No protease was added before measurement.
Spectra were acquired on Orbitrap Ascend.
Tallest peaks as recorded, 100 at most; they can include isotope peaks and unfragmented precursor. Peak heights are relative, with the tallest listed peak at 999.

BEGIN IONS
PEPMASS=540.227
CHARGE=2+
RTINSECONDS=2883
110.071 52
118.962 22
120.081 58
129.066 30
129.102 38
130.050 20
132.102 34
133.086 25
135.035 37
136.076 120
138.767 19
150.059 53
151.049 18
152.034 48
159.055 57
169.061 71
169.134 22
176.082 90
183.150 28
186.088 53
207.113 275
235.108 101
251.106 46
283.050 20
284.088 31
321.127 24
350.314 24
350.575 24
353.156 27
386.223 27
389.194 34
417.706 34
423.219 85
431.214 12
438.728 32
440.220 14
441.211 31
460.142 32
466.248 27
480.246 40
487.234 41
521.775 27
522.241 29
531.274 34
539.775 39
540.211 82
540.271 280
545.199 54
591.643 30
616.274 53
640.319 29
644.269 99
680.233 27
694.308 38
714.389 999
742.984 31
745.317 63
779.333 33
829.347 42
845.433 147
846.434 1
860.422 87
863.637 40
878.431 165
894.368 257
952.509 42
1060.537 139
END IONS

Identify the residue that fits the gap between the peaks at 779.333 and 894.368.
A gap of 115.035 fits aspartate (D), residue mass 115.027.

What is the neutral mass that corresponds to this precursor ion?
1078.439 Da, the result of (m/z minus 1.00728) times 2.

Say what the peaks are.
110.071 imm H, 136.076 imm Y, 150.059 y1+, 169.061 b2-NH3+, 186.088 b2+, 251.106 y2+, 284.088 b3-NH3+, 487.234 y4+, 616.274 y5+, 779.333 y6+, 829.347 b7+, 894.368 y7+

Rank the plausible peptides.
GQDYEHVTM
Certainty: 0.99

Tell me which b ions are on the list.
b2 and b7.